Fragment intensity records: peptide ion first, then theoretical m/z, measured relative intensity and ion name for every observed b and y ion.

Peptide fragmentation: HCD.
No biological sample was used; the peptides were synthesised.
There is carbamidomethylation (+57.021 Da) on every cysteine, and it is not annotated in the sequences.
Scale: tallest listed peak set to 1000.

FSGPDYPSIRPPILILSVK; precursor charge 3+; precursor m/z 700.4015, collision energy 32
```text
147.113 81 y_1+
235.108 112 b_2+
246.181 51 y_2+
333.213 80 y_3+
446.297 62 y_4+
490.331 11 y_9++
504.209 12 b_5+
559.381 13 y_5+
568.382 23 y_10++
668.440 60 y_12++
672.465 13 y_6+
714.370 10 b_13++
716.966 1000 y_13++
798.498 390 y_14++
856.011 166 y_15++
904.538 159 y_16++
933.048 391 y_17++
976.564 260 y_18++
977.046 245 b_18++
979.655 38 y_9+
1432.925 38 y_13+
```

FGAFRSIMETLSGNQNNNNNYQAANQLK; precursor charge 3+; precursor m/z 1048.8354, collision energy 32
```text
147.113 82 y_1+
260.197 83 y_2+
388.255 37 y_3+
502.298 185 y_4+
570.779 37 b_10++
573.336 174 y_5+
644.373 275 y_6+
772.431 159 y_7+
779.420 63 b_7+
820.398 43 b_15++
910.460 110 b_8+
934.441 52 b_17++
935.495 112 y_8+
991.463 50 b_18++
1039.503 184 b_9+
1049.537 1000 y_9+
1140.551 93 b_10+
1163.580 89 y_10+
1253.635 170 b_11+
1277.623 61 y_11+
1340.667 115 b_12+
1391.666 52 y_12+
1397.688 55 b_13+
1511.731 67 b_14+
```

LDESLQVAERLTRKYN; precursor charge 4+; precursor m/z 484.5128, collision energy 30
```text
133.061 55 y_1+
229.118 363 b_2+
296.124 9 y_2+
358.161 35 b_3+
384.216 14 y_9+++
417.239 19 y_10+++
424.219 10 y_3+
445.193 74 b_4+
459.925 53 y_11+++
475.780 75 y_7++
497.619 95 y_12+++
526.630 195 y_13+++
540.301 71 y_8++
569.644 135 y_14+++
571.296 7 b_10++
575.820 600 y_9++
580.320 8 y_4+
607.987 353 y_15+++
625.354 915 y_10++
681.368 366 y_5+
689.383 990 y_11++
745.926 407 y_12++
789.442 1000 y_13++
794.452 19 y_6+
853.963 26 y_14++
```

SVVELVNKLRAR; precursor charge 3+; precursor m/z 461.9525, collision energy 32
```text
175.119 116 y_1+
187.108 201 b_2+
379.243 25 y_6++
428.777 113 y_7++
485.319 280 y_8++
549.841 511 y_9++
599.375 1000 y_10++
```

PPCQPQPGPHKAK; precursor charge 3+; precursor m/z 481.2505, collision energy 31
```text
147.113 125 y_1+
218.150 52 y_2+
290.682 87 y_5++
319.193 56 y_6++
346.245 57 y_3+
355.143 44 b_3+
367.719 323 y_7++
483.202 930 b_4+
483.304 59 y_4+
580.255 128 b_5+
580.357 237 y_5+
612.801 67 b_11++
637.378 162 y_6+
648.319 77 b_12++
672.846 186 y_12++
708.313 436 b_6+
734.431 1000 y_7+
959.542 75 y_9+
```

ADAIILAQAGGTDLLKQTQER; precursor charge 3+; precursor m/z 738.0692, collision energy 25
```text
175.119 44 y_1+
187.071 50 b_2+
258.108 339 b_3+
371.193 481 b_4+
484.277 256 b_5+
508.298 22 y_8++
597.361 101 b_6+
616.336 27 y_10++
644.846 43 y_11++
661.326 41 y_5+
668.398 47 b_7+
673.357 342 y_12++
708.876 249 y_13++
772.905 345 y_14++
789.421 44 y_6+
808.424 927 y_15++
864.966 1000 y_16++
867.493 28 b_9+
921.508 859 y_17++
978.050 93 y_18++
1013.568 52 y_19++
```

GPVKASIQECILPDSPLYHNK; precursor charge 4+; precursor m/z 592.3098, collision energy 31
```text
147.113 53 y_1+
155.081 140 b_2+
254.150 87 b_3+
261.156 148 y_2+
327.203 12 b_7++
357.514 56 y_9+++
382.245 68 b_4+
386.211 117 y_6++
391.232 84 b_8++
398.215 214 y_3+
429.727 162 y_7++
453.282 61 b_5+
455.753 89 b_9++
487.241 32 y_8++
535.767 1000 y_9++
535.769 1000 b_10++
540.314 192 b_6+
561.278 160 y_4+
592.309 476 y_10++
592.311 476 b_11++
648.851 14 y_11++
648.853 14 b_12++
653.398 352 b_7+
674.362 90 y_5+
728.866 42 y_12++
771.415 326 y_6+
781.457 152 b_8+
793.388 32 y_13++
858.447 295 y_7+
910.499 112 b_9+
973.474 170 y_8+
1070.526 771 y_9+
1070.530 771 b_10+
1183.611 101 y_10+
1183.614 101 b_11+
1296.695 16 y_11+
1296.698 16 b_12+
```

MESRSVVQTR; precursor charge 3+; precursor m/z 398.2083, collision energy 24
```text
175.119 14 y_1+
252.150 16 y_4++
261.090 40 b_2+
276.167 27 y_2+
296.131 11 b_5++
345.666 17 b_6++
395.200 5 b_7++
404.225 120 y_3+
466.767 580 y_8++
503.294 102 y_4+
531.289 1000 y_9++
591.255 18 b_5+
602.362 3 y_5+
689.394 15 y_6+
690.324 68 b_6+
789.392 11 b_7+
```

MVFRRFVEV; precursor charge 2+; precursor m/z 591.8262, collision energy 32
```text
118.086 174 y_1+
231.116 389 b_2+
247.129 118 y_2+
345.697 316 b_5++
419.231 213 b_6++
468.765 241 b_7++
476.772 142 y_7++
533.287 1000 b_8++
534.286 129 b_4+
649.367 193 y_5+
690.387 59 b_5+
936.524 367 b_7+
952.536 82 y_7+
```

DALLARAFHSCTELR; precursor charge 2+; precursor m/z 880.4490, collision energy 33
```text
175.119 351 y_1+
187.071 73 b_2+
288.203 654 y_2+
300.155 263 b_3+
413.239 93 b_4+
417.246 36 y_3+
451.711 22 y_7++
484.277 57 b_5+
498.275 26 b_9++
518.293 37 y_4+
541.791 44 b_10++
621.806 45 b_11++
640.378 101 b_6+
672.330 26 b_12++
674.333 55 y_11++
678.324 39 y_5+
711.415 38 b_7+
730.875 27 y_12++
736.851 110 b_13++
765.356 124 y_6+
787.417 59 y_13++
793.393 60 b_14++
822.936 1000 y_14++
902.415 176 y_7+
995.542 113 b_9+
1049.483 143 y_8+
1082.574 40 b_10+
1120.520 238 y_9+
1242.605 28 b_11+
1472.695 220 b_13+
1585.779 57 b_14+
```

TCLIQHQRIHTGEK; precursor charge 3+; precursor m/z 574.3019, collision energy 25
```text
147.113 36 y_1+
262.086 278 b_2+
276.155 6 y_2+
333.177 15 y_3+
375.170 117 b_3+
420.738 9 y_7++
434.225 21 y_4+
484.767 45 y_8++
488.254 25 b_4+
519.269 20 b_8++
553.297 98 y_9++
571.283 14 y_5+
575.811 10 b_9++
616.312 9 b_5+
617.326 204 y_10++
644.341 23 b_10++
673.868 391 y_11++
684.367 6 y_6+
723.375 8 b_12++
730.410 1000 y_12++
753.371 12 b_6+
787.896 118 b_13++
810.425 100 y_13++
881.430 6 b_7+
```

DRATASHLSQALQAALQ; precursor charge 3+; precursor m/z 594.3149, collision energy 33
```text
147.076 899 y_1+
260.160 312 y_2+
272.135 9 b_2+
331.198 14 y_3+
343.172 4 b_3+
370.178 53 b_7++
402.235 11 y_4+
426.720 43 b_8++
444.220 5 b_4+
470.236 59 b_9++
515.257 16 b_5+
530.293 5 y_5+
534.265 241 b_10++
569.784 1000 b_11++
602.289 24 b_6+
626.326 462 b_12++
690.355 750 b_13++
725.873 636 b_14++
739.348 47 b_7+
761.392 165 b_15++
817.934 11 b_16++
852.432 53 b_8+
939.464 18 b_9+
1067.523 15 b_10+
1138.560 16 b_11+
1251.644 25 b_12+
```